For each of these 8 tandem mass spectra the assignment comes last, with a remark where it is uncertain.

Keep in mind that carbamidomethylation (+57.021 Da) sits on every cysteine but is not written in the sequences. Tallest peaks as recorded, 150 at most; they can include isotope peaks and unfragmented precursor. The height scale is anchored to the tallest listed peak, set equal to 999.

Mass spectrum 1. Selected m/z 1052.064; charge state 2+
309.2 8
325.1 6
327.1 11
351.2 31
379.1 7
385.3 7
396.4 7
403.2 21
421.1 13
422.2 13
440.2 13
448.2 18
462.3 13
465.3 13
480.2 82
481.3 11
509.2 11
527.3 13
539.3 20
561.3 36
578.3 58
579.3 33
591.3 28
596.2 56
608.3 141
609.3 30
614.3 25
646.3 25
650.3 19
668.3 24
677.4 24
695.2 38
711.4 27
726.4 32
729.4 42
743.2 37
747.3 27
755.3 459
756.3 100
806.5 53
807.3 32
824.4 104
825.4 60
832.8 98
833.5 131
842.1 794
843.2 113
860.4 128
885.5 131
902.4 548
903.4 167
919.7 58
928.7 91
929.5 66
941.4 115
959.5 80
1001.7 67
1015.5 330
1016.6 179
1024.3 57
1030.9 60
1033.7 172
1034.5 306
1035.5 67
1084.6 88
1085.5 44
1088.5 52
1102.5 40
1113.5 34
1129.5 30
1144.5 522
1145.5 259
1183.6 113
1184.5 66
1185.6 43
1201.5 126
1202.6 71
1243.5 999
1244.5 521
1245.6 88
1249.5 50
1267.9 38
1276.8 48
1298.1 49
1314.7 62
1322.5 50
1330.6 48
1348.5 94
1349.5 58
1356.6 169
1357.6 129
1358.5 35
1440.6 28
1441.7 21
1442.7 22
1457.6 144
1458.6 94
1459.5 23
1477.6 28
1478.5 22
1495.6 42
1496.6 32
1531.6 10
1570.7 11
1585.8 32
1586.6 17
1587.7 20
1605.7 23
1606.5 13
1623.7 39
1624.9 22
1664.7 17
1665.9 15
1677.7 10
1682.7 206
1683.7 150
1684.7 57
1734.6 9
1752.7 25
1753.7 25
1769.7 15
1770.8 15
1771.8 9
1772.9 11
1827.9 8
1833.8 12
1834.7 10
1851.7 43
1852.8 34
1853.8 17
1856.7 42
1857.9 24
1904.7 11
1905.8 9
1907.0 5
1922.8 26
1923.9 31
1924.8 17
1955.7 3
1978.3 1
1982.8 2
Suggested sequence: FVSSPQTIVELFFQEVAR[Label:13C(6)]
Assignment confidence: 0.99
Theoretical neutral mass: 2102.1144 Da
Protein: Nuclear pore complex protein Nup160 (NUP160, Q12769)
Taxon: Homo sapiens
Neutral mass: 2102.113 Da
Matched peaks: 1243.5 is y10 | 842.1 is y14^2+ | 902.4 is y7 | 1144.5 is y9 | 1244.5 is y10 iso1 | 755.3 is y6 | 1015.5 is y8 | 1145.5 is y9 iso1 | 1682.7 is y14 | 1016.6 is y8 iso1 | 1356.6 is y11 | 903.4 is y7 iso1 | 1683.7 is y14 iso1 | 1457.6 is y12 | 608.3 is y5 | 885.5 is y15^2+ | 1357.6 is y11 iso1 | 860.4 is b8 | 1201.5 is b11 | 941.4 is b9-H2O | 1183.6 is b11-H2O | 756.3 is y6 iso1 | 832.8 is y14-H2O^2+ | 1458.6 is y12 iso1 | 1348.5 is b12 | 928.7 is y16^2+ | 480.2 is y4 | 959.5 is b9 | 1202.6 is b11 iso1 | 1349.5 is b12 iso1 | 1088.5 is b10 | 1330.6 is b12-H2O | 1495.6 is b13 | 1623.7 is b14 | 1496.6 is b13 iso1 | 1585.8 is y13 | 351.2 is y3 | 1923.9 is b17 iso1 | 609.3 is y5 iso1 | 1477.6 is b13-H2O | 591.3 is y5-NH3 | 1440.6 is y12-NH3 | 747.3 is b7 | 1922.8 is b17 | 1753.7 is b15 iso1 | 1752.7 is b15 | 646.3 is b6 | 1605.7 is b14-H2O | 1478.5 is b13-H2O iso1 | 1624.9 is b14 iso1 | 1441.7 is y12-NH3 iso1 | 403.2 is b4-H2O | 1586.6 is y13 iso1 | 1606.5 is b14-H2O iso1 | 481.3 is y4 iso1

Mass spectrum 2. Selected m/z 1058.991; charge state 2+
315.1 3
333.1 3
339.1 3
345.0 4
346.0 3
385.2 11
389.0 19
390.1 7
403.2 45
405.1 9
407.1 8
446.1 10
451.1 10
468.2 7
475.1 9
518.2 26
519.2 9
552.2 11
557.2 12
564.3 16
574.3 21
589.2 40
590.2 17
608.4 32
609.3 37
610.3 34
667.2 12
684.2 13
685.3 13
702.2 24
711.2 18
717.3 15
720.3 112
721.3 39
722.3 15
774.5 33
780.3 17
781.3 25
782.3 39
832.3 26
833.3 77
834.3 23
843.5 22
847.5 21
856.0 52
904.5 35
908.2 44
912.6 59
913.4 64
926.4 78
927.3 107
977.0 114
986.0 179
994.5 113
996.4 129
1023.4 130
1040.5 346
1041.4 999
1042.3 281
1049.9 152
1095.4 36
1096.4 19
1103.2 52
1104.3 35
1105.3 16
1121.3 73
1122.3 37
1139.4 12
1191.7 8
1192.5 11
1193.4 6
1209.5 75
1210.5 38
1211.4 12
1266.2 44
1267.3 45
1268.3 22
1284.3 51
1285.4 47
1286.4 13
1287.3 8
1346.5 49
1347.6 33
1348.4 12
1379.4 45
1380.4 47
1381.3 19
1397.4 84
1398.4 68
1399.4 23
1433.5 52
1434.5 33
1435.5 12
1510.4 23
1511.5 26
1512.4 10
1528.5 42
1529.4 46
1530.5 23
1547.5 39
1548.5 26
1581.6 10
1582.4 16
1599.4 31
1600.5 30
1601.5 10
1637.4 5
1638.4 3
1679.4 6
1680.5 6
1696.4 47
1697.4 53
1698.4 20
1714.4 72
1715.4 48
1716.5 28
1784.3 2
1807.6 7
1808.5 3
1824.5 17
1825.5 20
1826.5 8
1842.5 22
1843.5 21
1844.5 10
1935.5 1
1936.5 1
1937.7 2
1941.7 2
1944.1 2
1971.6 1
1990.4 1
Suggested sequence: EYNYNSHNVYIMADKQK
Assignment confidence: 0.99
Theoretical neutral mass: 2115.9684 Da
Protein: Green fluorescent protein (GFP, P42212)
Taxon: Aequorea victoria
Neutral mass: 2115.967 Da
Cleavage: one end was not made by the enzyme
Matched peaks: 1049.9 is precursor-H2O^2+ | 996.4 is y8 | 977.0 is b16-H2O^2+ | 994.5 is y16^2+ | 720.3 is y6 | 1397.4 is b11 | 833.3 is y7 | 1209.5 is y10 | 1121.3 is b9 | 1714.4 is b14 | 1398.4 is b11 iso1 | 1433.5 is y12 | 1103.2 is b9-H2O | 1284.3 is b10 | 1346.5 is y11 | 1715.4 is b14 iso1 | 1380.4 is b11-NH3 | 1285.4 is b10 iso1 | 403.2 is y3 | 1379.4 is b11-H2O | 1267.3 is b10-NH3 | 908.2 is b7 | 1528.5 is b12 | 589.2 is y5 | 721.3 is y6 iso1 | 1210.5 is y10 iso1 | 1122.3 is b9 iso1 | 1095.4 is y9 | 1347.6 is y11 iso1 | 1434.5 is y12 iso1 | 1599.4 is b13 | 1600.5 is b13 iso1 | 1511.5 is b12-NH3 | 518.2 is y4 | 702.2 is y6-H2O | 1510.4 is b12-H2O | 834.3 is y7 iso1 | 1268.3 is b10-NH3 iso1 | 1842.5 is b15 | 1843.5 is b15 iso1 | 1096.4 is y9 iso1 | 1381.3 is b11-NH3 iso1 | 590.2 is y5 iso1 | 1512.4 is b12-NH3 iso1 | 519.2 is y4 iso1

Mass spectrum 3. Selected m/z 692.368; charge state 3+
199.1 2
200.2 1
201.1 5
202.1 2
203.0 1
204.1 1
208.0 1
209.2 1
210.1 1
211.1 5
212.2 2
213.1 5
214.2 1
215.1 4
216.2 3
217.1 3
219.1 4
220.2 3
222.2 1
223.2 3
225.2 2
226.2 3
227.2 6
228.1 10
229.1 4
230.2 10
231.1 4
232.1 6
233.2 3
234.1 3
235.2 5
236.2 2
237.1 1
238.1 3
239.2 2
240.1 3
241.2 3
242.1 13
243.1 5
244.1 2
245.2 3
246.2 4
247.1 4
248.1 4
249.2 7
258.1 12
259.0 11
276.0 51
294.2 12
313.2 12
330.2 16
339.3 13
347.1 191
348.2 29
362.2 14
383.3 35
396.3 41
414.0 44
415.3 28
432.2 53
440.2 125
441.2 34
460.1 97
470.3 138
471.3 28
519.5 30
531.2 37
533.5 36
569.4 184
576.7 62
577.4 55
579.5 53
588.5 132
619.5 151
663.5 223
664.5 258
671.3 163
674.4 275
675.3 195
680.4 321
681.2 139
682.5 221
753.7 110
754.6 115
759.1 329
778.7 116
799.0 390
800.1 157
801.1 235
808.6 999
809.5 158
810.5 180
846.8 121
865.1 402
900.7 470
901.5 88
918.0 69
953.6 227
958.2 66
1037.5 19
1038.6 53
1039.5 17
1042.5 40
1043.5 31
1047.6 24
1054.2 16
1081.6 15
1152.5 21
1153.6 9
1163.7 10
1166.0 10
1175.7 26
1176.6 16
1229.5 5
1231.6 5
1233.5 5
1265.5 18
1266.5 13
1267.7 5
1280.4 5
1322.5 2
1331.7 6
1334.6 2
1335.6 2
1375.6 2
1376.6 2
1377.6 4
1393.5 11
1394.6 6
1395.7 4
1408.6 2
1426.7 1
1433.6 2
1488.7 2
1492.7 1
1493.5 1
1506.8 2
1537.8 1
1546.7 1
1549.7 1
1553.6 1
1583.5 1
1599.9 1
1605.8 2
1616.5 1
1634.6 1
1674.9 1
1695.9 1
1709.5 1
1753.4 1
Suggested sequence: CDAIVDLIHDIQIVSTTR[Label:13C(6)]
Assignment confidence: 0.99
Theoretical neutral mass: 2074.0824 Da
Protein: Nuclear pore membrane glycoprotein 210 (NUP210, Q8TEM1)
Taxon: Homo sapiens
Neutral mass: 2074.082 Da
Matched peaks: 808.6 is y14^2+ | 900.7 is y16^2+ | 865.1 is y15^2+ | 759.1 is y13^2+ | 674.4 is b6 | 664.5 is y6-H2O | 682.5 is y6 | 347.1 is b3 | 569.4 is y5 | 810.5 is y7 | 470.3 is y4 | 588.5 is y10^2+ | 846.8 is b15^2+ | 753.7 is b13^2+ | 460.1 is b4 | 958.2 is y17^2+ | 432.2 is a4 | 579.5 is y10-H2O^2+ | 1038.6 is y9 | 276.0 is b2 | 531.2 is a5 | 383.3 is y3 | 519.5 is b9^2+ | 471.3 is y4 iso1 | 1175.7 is y10 | 1152.5 is b10 | 1039.5 is y9 iso1 | 1176.6 is y10 iso1 | 1153.6 is b10 iso1

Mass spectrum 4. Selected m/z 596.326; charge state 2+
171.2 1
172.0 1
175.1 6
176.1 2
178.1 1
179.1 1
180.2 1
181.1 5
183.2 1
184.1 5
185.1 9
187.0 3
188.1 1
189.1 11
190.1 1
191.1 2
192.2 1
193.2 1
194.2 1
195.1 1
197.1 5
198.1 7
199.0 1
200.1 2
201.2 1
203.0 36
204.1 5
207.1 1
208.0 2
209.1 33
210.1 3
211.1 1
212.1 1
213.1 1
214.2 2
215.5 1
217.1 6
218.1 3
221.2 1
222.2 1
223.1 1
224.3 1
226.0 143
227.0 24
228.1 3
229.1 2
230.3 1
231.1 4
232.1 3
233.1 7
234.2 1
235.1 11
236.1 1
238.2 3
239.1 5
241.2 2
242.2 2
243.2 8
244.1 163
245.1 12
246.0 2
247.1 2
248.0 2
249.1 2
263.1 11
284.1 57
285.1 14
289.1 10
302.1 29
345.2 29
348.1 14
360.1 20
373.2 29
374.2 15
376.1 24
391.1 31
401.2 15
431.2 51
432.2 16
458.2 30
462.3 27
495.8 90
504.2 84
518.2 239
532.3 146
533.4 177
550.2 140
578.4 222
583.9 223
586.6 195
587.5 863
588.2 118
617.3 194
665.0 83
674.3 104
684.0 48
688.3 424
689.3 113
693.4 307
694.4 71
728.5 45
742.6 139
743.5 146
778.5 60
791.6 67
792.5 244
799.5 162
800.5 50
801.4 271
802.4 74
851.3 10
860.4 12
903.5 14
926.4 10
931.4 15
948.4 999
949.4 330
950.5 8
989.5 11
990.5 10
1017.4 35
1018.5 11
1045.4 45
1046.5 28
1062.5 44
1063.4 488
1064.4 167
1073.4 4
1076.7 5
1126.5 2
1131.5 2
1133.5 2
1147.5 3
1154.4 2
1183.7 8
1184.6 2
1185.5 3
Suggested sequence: KN[Deamidated]FIAVSAANR
Assignment confidence: 0.99
Theoretical neutral mass: 1190.6408 Da
Protein: Myosin light chain kinase 2, skeletal/cardiac muscle (MYLK2, Q9H1R3)
Taxon: Homo sapiens
Neutral mass: 1190.637 Da
Matched peaks: 948.4 is y9 | 587.5 is precursor-H2O^2+ | 1063.4 is y10 | 688.3 is y7 | 949.4 is y9 iso1 | 801.4 is y8 | 518.2 is y5 | 617.3 is y6 | 1064.4 is y10 iso1 | 244.1 is b2 | 532.3 is y10^2+ | 743.5 is b7-H2O | 226.0 is b2-H2O | 588.2 is precursor-NH3^2+ | 689.3 is y7 iso1 | 674.3 is b6 | 504.2 is b4 | 802.4 is y8 iso1 | 431.2 is y4 | 1045.4 is y10-H2O | 1017.4 is b10 | 391.1 is b3 | 345.2 is y7^2+ | 373.2 is b3-H2O | 432.2 is y4 iso1 | 1018.5 is b10 iso1

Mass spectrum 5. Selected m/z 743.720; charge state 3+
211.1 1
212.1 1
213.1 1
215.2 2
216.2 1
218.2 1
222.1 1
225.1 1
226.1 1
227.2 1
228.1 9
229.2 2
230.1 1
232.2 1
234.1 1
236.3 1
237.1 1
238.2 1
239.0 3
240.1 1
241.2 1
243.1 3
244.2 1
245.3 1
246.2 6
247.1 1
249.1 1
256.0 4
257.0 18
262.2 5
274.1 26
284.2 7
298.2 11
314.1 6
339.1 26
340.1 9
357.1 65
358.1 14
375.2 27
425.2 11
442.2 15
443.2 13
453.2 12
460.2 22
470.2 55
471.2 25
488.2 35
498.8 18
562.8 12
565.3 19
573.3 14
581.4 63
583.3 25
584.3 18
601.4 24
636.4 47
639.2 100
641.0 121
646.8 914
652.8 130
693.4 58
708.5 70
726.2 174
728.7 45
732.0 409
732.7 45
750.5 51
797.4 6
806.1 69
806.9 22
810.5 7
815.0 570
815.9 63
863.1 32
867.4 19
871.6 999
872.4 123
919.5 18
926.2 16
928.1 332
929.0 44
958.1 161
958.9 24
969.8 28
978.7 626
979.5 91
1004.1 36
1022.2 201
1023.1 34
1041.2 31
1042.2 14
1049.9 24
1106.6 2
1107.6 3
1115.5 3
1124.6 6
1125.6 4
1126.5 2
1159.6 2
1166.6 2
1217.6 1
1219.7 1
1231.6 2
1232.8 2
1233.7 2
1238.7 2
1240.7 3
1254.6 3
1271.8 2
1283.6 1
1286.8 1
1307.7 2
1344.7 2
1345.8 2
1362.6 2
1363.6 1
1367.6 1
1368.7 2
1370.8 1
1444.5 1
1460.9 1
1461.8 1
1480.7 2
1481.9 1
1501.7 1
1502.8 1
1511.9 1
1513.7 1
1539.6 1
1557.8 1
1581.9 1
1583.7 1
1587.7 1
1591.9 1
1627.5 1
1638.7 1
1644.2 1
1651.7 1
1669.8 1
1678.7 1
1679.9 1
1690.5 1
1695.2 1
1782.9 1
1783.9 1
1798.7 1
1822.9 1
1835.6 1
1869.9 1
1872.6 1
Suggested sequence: unknown
Neutral mass: 2228.138 Da

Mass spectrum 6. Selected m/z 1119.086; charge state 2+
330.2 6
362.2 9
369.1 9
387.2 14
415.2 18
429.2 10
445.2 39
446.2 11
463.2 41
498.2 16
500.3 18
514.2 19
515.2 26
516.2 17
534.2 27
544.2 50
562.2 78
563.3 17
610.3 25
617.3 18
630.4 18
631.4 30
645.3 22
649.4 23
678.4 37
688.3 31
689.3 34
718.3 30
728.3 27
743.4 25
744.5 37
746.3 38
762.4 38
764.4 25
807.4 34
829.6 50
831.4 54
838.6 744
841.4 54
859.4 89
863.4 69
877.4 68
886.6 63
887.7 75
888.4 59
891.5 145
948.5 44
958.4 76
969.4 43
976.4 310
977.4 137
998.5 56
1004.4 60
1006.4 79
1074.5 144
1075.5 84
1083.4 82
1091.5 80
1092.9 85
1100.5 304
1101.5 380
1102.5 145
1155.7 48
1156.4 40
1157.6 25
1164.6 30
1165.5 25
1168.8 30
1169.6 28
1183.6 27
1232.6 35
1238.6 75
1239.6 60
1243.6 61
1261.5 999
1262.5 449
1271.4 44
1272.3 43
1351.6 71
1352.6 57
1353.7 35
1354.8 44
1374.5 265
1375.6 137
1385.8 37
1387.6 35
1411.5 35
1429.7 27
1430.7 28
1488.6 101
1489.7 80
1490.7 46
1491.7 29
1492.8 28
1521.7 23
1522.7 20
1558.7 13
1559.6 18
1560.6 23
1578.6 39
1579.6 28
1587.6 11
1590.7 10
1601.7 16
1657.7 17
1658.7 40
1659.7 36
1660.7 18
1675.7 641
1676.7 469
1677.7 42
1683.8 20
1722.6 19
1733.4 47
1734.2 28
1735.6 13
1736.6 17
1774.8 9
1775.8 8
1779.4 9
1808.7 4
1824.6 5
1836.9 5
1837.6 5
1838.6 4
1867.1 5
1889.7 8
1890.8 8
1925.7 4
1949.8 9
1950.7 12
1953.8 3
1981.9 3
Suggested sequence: TFVDVPGFLPGTAQEYGGIIR
Assignment confidence: 0.99
Theoretical neutral mass: 2236.1528 Da
Protein: Propionyl-CoA carboxylase beta chain, mitochondrial (PCCB, P05166)
Taxon: Homo sapiens
Neutral mass: 2236.157 Da
Cleavage: one end was not made by the enzyme
Matched peaks: 1261.5 is y12 | 838.6 is y16^2+ | 1675.7 is y16 | 1676.7 is y16 iso1 | 1262.5 is y12 iso1 | 976.4 is b9 | 1374.5 is y13 | 977.4 is b9 iso1 | 1375.6 is y13 iso1 | 1006.4 is y9 | 562.2 is b5 | 958.4 is b9-H2O | 863.4 is b8 | 1243.6 is y12-H2O | 544.2 is b5-H2O | 948.5 is a9 | 463.2 is b4 | 1658.7 is y16-NH3 | 445.2 is b4-H2O | 678.4 is y6 | 1659.7 is y16-NH3 iso1 | 807.4 is y7 | 1164.6 is y11 | 1430.7 is b14 | 534.2 is a5 | 515.2 is y5 | 1165.5 is y11 iso1 | 1521.7 is y14 | 1522.7 is y14 iso1 | 1559.6 is b15 | 563.3 is b5 iso1 | 446.2 is b4-H2O iso1

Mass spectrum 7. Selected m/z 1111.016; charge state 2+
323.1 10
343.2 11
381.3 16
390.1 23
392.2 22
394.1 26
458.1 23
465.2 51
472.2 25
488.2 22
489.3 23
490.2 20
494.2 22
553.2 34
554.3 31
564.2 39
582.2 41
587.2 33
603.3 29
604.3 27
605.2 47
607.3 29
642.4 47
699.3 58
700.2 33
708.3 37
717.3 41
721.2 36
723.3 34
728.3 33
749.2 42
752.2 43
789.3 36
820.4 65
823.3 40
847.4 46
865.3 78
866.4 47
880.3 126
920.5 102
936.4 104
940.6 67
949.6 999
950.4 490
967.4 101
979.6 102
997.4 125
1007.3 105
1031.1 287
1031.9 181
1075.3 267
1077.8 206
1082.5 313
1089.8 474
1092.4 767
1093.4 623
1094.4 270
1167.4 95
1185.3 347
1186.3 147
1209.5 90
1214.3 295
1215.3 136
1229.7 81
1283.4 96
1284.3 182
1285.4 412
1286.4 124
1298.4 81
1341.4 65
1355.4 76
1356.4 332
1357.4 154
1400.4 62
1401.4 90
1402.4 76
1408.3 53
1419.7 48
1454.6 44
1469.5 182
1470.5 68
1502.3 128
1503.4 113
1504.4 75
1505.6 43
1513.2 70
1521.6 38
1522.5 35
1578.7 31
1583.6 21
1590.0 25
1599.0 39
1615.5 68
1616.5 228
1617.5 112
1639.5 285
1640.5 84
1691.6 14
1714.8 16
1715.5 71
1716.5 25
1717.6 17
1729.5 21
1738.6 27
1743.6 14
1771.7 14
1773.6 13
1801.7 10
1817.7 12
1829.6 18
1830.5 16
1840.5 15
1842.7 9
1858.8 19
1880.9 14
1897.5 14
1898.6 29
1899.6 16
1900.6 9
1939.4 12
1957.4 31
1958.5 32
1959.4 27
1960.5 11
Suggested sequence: FDDGAVFLAACSSGDTDEVLK[Label:2H(4)]
Assignment confidence: 0.99
Theoretical neutral mass: 2220.0194 Da
Protein: Protein phosphatase 1 regulatory subunit 12A (PPP1R12A, O14974)
Taxon: Homo sapiens
Neutral mass: 2220.017 Da
Matched peaks: 1285.4 is y12 | 1356.4 is y13 | 1214.3 is y11 | 1616.5 is y15 | 1469.5 is y14 | 1357.4 is y13 iso1 | 1215.3 is y11 iso1 | 880.3 is y8 | 1286.4 is y12 iso1 | 1617.5 is y15 iso1 | 1007.3 is b10 | 936.4 is b9 | 967.4 is y9 | 1167.4 is b11 | 865.3 is b8 | 1470.5 is y14 iso1 | 1341.4 is b13 | 866.4 is b8 iso1 | 605.2 is b6 | 847.4 is b8-H2O | 752.2 is b7 | 823.3 is y7 | 708.3 is y6 | 587.2 is b6-H2O | 1729.5 is b17 | 1840.5 is b18-H2O

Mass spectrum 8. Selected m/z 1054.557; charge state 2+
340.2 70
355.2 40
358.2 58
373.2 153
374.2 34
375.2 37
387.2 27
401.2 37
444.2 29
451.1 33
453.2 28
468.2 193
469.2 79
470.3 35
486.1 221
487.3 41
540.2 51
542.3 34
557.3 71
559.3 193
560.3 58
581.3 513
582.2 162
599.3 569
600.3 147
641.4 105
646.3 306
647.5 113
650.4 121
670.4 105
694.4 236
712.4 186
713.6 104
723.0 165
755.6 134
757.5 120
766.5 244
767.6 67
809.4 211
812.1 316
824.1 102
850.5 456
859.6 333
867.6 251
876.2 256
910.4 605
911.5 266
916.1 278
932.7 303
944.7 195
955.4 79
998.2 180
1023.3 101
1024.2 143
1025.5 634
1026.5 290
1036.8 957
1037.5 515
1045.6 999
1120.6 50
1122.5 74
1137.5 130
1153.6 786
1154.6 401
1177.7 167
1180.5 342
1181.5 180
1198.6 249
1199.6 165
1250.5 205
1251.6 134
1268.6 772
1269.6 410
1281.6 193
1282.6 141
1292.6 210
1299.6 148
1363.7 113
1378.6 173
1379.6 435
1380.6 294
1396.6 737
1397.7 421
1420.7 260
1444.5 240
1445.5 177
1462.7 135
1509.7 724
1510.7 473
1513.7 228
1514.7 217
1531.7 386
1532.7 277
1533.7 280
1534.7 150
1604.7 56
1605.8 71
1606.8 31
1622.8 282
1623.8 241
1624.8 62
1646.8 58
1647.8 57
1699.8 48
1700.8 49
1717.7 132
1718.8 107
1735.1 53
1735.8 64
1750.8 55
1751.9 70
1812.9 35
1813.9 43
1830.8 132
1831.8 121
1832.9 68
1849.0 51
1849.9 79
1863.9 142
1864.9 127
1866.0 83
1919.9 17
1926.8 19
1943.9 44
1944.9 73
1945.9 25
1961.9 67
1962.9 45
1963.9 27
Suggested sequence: [Acetyl]-AMLQLLQDKDTYSWLLK
Assignment confidence: 0.40
Alternative assignments: none of these (0.60)
Neutral mass: 2107.099 Da
Matched peaks: 1045.6 is precursor-H2O^2+ | 1153.6 is y9 | 1268.6 is y10 | 1396.6 is y11 | 1509.7 is y12 | 1025.5 is y8 | 910.4 is y7 | 599.3 is b5 | 581.3 is b5-H2O | 1510.7 is y12 iso1 | 1379.6 is y11-NH3 | 1397.7 is y11 iso1 | 1269.6 is y10 iso1 | 1154.6 is y9 iso1 | 1531.7 is b13-H2O | 1180.5 is b10-H2O | 812.1 is y13^2+ | 646.3 is y5 | 932.7 is y15^2+ | 1380.6 is y11-NH3 iso1 | 1026.5 is y8 iso1 | 1622.8 is y13 | 911.5 is y7 iso1 | 876.2 is y14^2+ | 1198.6 is b10 | 1623.8 is y13 iso1 | 694.4 is b6-H2O | 486.1 is b4 | 809.4 is y6 | 559.3 is y4 | 468.2 is b4-H2O | 1281.6 is b11-H2O | 712.4 is b6 | 998.2 is y16^2+ | 1378.6 is y11-H2O | 1199.6 is b10 iso1 | 373.2 is y3 | 1299.6 is b11 | 600.3 is b5 iso1 | 1863.9 is y15 | 1282.6 is b11-H2O iso1 | 1462.7 is b12 | 755.6 is y12^2+ | 1717.7 is b14-H2O | 1830.8 is b15-H2O | 1864.9 is y15 iso1 | 650.4 is b11^2+ | 647.5 is y5 iso1 | 955.4 is b8 | 1944.9 is b16-NH3 | 1605.8 is y13-NH3 | 340.2 is b3-H2O | 1751.9 is y14 iso1 | 1961.9 is b16 | 1735.8 is b14 | 358.2 is b3 | 560.3 is y4 iso1 | 1604.7 is y13-H2O | 1750.8 is y14 | 1849.0 is b15 | 1962.9 is b16 iso1 | 1943.9 is b16-H2O | 487.3 is b4 iso1 | 355.2 is y3-H2O | 374.2 is y3 iso1 | 542.3 is y4-NH3 | 1606.8 is y13-NH3 iso1 | 1945.9 is b16-NH3 iso1

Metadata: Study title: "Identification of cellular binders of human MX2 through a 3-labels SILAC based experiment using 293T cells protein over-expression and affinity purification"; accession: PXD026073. The sample was obtained from Homo sapiens. Proteolysis was carried out with trypsin. Measurements were performed with LTQ Orbitrap Velos as the instrument. The fragment scans are low resolution (about ±0.5 m/z).